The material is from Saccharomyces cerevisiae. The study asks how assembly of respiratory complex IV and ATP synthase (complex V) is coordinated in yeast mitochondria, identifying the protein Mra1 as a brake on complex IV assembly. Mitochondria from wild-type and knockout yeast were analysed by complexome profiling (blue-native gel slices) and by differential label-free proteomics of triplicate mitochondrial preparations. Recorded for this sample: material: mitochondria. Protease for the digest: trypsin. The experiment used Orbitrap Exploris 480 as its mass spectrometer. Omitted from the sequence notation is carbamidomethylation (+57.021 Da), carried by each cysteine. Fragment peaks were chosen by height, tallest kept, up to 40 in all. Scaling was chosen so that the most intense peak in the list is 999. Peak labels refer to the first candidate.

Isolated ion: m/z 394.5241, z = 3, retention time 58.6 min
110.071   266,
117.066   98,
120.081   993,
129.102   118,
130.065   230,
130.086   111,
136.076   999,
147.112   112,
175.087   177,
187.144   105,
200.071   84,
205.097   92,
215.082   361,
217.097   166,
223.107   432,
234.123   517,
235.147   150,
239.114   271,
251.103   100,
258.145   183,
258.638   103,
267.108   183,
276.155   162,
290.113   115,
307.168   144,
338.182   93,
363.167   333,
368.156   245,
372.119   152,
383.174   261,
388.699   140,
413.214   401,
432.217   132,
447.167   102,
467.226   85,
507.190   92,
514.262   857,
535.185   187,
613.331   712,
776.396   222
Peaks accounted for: 147.112 y1 +K; 276.155 y2 +E; 413.214 y3 +H; 514.262 y4 +T; 613.331 y5 +V; 307.168 y5++; 776.396 y6 +Y; 388.699 y6++; 432.217 y7++ +S; 129.102 y1-H2O; 130.086 y1-NH3; 258.145 y2-H2O; 234.123 a2; 205.097 internal-FG; 223.107 internal-SY-CO; 239.114 internal-TH; 251.103 internal-SY; 267.108 internal-HE; 338.182 internal-VTH; 368.156 internal-THE; 467.226 internal-VTHE; 110.071 imm(H); 120.081 imm(F); 136.076 imm(Y)
Sequences that fit: {"NFGSYVTHEK": "99%"}
Modified residues: none
Theoretical neutral mass: 1180.5513 Da
Precursor error: -0.7 ppm
Bonds covered: 7 of 9
Protein's organism: Saccharomyces cerevisiae